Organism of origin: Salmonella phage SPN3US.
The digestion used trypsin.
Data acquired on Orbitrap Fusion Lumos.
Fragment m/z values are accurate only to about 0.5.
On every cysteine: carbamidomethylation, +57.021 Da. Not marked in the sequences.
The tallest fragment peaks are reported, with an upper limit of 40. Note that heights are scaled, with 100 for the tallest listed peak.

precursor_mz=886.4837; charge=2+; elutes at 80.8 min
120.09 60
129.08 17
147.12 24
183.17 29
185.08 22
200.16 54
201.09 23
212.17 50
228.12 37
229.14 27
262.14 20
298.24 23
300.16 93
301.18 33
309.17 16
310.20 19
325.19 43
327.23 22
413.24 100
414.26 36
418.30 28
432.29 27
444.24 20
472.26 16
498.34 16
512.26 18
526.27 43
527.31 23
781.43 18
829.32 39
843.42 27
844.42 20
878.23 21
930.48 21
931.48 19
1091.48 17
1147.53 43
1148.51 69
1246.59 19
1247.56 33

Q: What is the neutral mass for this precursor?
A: 1770.953 Da, which is the difference m/z − 1.00728 multiplied by 2.

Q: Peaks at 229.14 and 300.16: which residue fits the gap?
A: Gap of 71.02 observed, consistent with residue mass 71.04 for alanine (A).

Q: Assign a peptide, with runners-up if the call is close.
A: DIALLVGCSPSQISAIK
Estimated probability: 99%
Alternatives: nothing close

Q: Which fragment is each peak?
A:
| m/z | ion |
|---|---|
| 147.12 | y1+ |
| 418.30 | y4+ |
| 843.42 | y8+ |
| 930.48 | y9+ |
| 1147.53 | y11+ |
| 1246.59 | y12+ |
| 829.32 | y16++ |
| 229.14 | b2+ |
| 300.16 | b3+ |
| 413.24 | b4+ |
| 526.27 | b5+ |
| 129.08 | y1-H2O+ |
| 498.34 | a5+ |
| 414.26 | b4+ isotope |

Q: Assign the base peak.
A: You are looking at b4+ at m/z 413.24, which corresponds to the first 4 residues (DIAL), charge 1+.

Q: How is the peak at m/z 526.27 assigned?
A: The signal at m/z 526.27 corresponds to b5+, namely the first 5 residues (DIALL), charge 1+.